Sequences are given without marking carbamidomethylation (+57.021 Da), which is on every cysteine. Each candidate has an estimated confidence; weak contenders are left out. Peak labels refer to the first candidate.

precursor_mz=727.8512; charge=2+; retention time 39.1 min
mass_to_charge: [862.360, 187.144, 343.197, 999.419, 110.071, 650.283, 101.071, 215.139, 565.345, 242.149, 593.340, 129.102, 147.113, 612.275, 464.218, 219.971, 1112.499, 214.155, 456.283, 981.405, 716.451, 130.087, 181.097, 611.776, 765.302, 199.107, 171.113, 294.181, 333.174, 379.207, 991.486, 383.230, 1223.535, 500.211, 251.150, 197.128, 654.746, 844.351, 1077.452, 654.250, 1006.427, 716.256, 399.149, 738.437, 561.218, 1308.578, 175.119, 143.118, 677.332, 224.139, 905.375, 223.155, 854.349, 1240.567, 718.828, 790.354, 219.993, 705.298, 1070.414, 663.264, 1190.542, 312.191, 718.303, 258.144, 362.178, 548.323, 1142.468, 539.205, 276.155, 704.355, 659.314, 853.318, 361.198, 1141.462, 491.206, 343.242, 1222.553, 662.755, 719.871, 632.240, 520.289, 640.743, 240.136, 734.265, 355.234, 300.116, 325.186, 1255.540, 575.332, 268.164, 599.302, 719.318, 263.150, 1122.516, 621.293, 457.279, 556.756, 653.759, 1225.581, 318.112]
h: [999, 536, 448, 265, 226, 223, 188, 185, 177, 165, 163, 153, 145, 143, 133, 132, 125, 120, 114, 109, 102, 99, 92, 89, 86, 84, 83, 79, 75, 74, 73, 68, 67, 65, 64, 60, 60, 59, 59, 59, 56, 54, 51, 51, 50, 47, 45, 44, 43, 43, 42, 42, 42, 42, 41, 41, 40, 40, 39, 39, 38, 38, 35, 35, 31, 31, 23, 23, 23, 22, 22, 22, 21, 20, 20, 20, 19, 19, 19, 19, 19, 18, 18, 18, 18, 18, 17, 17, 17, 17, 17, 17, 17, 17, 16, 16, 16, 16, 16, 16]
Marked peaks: 147.113 y1 +K | 276.155 y2 +E | 333.174 y3 +G | 464.218 y4 +M | 650.283 y6 +GE | 765.302 y7 +D | 862.360 y8 +P | 999.419 y9 +H | 500.211 y9 2+ | 1112.499 y10 +L | 556.756 y10 2+ | 1240.567 y11 +Q | 677.332 y12 2+ +I | 215.139 b2 +TI | 343.197 b3 +Q | 456.283 b4 +L | 593.340 b5 +H | 991.486 b9 | 1122.516 b10 +M | 1308.578 b12 +GE | 129.102 y1-H2O | 130.087 y1-NH3 | 258.144 y2-H2O | 844.351 y8-H2O | 981.405 y9-H2O | 491.206 y9-H2O 2+ | 1222.553 y11-H2O | 1223.535 y11-NH3 | 611.776 y11-H2O 2+ | 612.275 y11-NH3 2+ | 197.128 b2-H2O | 325.186 b3-H2O | 575.332 b5-H2O | 187.144 a2 | 565.345 a5 | 214.155 IQ-CO internal | 223.155 LH-CO internal | 242.149 IQ internal | 251.150 LH internal | 318.112 GEM internal | 355.234 IQL internal | 379.207 QLH internal | 399.149 PDGE internal | 101.071 immonium Q | 110.071 immonium H
Leading candidate: TIQLHPDGEMGEK (confident)
Elemental formula: C61H99N17O22S
Explained intensity: 73%
Bonds covered: 11 of 12
Precursor neutral mass: 1453.688 Da
Residues the ladder does not order: G8-E9

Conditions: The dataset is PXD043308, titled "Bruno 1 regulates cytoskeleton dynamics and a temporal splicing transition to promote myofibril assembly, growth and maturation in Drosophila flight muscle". Species: Drosophila melanogaster. Sample conditions: material: flight muscle. enzyme=trypsin. Mass spectrometer: Q Exactive HF. Fragmentation method: HCD.